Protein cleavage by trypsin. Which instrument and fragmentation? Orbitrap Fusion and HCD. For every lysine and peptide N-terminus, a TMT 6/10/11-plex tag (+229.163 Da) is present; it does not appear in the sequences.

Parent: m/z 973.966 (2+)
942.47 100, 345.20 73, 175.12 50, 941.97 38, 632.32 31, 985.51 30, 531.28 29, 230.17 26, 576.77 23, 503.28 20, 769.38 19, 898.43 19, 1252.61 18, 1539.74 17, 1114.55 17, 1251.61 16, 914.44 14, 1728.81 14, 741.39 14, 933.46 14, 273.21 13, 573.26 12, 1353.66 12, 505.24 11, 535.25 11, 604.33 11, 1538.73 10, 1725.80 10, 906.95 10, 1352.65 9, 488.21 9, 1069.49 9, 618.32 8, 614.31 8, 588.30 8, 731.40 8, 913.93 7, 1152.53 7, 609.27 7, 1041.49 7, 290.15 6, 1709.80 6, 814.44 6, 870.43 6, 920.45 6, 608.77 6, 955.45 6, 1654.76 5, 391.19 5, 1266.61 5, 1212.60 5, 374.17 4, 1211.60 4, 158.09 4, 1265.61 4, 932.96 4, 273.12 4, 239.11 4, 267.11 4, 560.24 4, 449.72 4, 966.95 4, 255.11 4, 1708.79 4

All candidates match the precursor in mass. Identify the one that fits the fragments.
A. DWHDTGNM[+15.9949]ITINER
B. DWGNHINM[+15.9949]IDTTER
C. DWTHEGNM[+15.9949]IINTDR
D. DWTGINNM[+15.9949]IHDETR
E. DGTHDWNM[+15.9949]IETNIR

Option C. b and y ion matches: 4 for A, 4 for B, 15 for C, 5 for D and 3 for E.

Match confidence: confident
Fragment ions: 175.12 (y1); 290.15 (y2); 391.19 (y3); 505.24 (y4); 618.32 (y5); 731.40 (y6); 345.20 (b1); 531.28 (b2); 632.32 (b3); 769.38 (b4); 898.43 (b5); 955.45 (b6); 1069.49 (b7); 535.25 (b7^2); 608.77 (b8^2); 158.09 (y1-NH3); 273.12 (y2-NH3); 374.17 (y3-NH3); 488.21 (y4-NH3); 814.44 (y7-CH4SO); 985.51 (y9-CH4SO); 1114.55 (y10-CH4SO); 1251.61 (y11-CH4SO); 1352.65 (y12-CH4SO); 614.31 (b3-H2O); 1152.53 (b8-CH4SO); 1265.61 (b9-CH4SO); 1538.73 (b11-H2O); 503.28 (a2); 604.33 (a3); 741.39 (a4); 870.43 (a5); 1041.49 (a7); 941.97 (precursor-CH4SO^2); 239.11 (TH internal); 267.11 (HE internal); 230.17 (tag ion); 609.27 (b8^2+i); 1252.61 (y11-CH4SO+i); 1266.61 (b9-CH4SO+i); 1353.66 (y12-CH4SO+i); 1539.74 (b11-H2O+i)